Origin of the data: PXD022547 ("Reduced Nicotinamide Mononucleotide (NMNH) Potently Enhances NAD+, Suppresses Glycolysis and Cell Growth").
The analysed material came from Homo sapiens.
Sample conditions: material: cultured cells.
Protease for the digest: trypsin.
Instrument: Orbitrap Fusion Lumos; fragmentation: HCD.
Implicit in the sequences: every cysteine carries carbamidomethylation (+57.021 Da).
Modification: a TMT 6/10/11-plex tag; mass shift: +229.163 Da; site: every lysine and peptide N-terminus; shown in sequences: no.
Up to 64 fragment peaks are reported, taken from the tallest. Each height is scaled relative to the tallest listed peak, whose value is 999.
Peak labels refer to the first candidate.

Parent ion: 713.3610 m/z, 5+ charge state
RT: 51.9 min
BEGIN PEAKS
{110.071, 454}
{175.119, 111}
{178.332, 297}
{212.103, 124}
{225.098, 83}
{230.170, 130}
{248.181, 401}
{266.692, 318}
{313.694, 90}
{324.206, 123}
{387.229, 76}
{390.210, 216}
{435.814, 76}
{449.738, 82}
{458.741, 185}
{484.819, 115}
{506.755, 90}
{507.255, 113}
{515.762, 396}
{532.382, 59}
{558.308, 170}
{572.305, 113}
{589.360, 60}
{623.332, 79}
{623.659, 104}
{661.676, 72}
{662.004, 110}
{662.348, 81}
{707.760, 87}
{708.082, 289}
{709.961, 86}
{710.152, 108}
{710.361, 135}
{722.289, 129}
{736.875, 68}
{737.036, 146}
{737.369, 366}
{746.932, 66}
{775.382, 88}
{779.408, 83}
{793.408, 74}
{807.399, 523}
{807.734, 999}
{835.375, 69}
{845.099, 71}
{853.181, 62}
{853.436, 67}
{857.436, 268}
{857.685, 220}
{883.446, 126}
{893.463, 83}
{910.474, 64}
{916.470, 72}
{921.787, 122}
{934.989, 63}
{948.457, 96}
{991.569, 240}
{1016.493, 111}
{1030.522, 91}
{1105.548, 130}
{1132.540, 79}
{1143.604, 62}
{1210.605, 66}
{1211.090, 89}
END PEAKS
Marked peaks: y18+++ M+1 807.73 | y18+++ 807.40 | imm H 110.07 | b7++ 515.76 | y16+++ M+1 737.37 | y3 390.21 | b6++ 458.74 | y16+++ 737.04 | tag ion 230.17 | y6 722.29 | b7-NH3++ 507.26 | b8++ 572.31 | y1 175.12 | y14+++ M+1 662.00 | y8 948.46 | b7 1030.52 | b7-H2O++ 506.76 | precursor-NH3^5 709.96 | b6-H2O++ 449.74 | y13+++ 623.33 | y14+++ 661.68 | b6 916.47 | y19+++ 845.10 | y7 835.38 | y18++ 1210.61 | b8 1143.60
Sequence: HSTVFDNLPNPEDRKNYELLCGDNTR
Est. probability: 90%
PTMs: only the fixed ones; Formula: C147[13C]8H242N42[15N]2O50S; Precursor mass error: +0.3 ppm; From protein: Serotransferrin (TF, Q29443); Taxon: Bos taurus; Measured neutral mass: 3561.769 Da